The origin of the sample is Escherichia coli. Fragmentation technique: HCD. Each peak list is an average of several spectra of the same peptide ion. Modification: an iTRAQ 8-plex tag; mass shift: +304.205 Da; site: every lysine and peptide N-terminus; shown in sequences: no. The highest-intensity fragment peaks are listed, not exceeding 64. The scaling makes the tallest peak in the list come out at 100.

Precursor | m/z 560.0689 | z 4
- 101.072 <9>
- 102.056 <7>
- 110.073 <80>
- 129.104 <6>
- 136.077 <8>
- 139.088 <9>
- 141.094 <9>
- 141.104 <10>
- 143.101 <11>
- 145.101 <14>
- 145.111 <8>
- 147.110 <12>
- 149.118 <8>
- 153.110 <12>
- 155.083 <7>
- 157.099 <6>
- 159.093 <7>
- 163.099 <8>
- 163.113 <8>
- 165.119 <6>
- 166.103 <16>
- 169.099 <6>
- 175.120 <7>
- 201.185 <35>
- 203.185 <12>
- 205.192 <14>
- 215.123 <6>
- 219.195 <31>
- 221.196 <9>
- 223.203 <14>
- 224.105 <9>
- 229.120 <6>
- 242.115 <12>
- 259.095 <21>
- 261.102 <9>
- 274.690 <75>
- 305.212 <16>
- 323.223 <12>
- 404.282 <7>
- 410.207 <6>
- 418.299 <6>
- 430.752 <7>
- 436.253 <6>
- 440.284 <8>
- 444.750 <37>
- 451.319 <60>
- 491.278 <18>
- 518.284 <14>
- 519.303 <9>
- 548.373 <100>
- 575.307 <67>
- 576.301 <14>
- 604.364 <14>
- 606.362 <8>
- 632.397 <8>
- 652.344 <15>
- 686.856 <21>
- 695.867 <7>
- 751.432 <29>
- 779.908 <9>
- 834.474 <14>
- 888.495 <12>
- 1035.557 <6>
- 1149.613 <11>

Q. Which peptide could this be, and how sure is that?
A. GEIFHFNPGSVSIPK (very high)

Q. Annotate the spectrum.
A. {"548.373": "y2+", "110.073": "immonium H", "274.690": "y2++", "575.307": "b7++", "451.319": "y1+", "444.750": "b5++", "751.432": "b4+", "686.856": "b10-H2O++", "491.278": "b2+", "305.212": "cleaved tag", "652.344": "b9++", "604.364": "b3+", "518.284": "b6++", "242.115": "internal PGS", "888.495": "b5+", "1149.613": "b7+", "224.105": "internal PGS-H2O", "779.908": "b12-H2O++", "102.056": "immonium E", "155.083": "internal PG", "695.867": "b10++", "1035.557": "b6+"}

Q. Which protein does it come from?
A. Phosphodiesterase YfcE (yfcE, P67095), residues 137 to 151.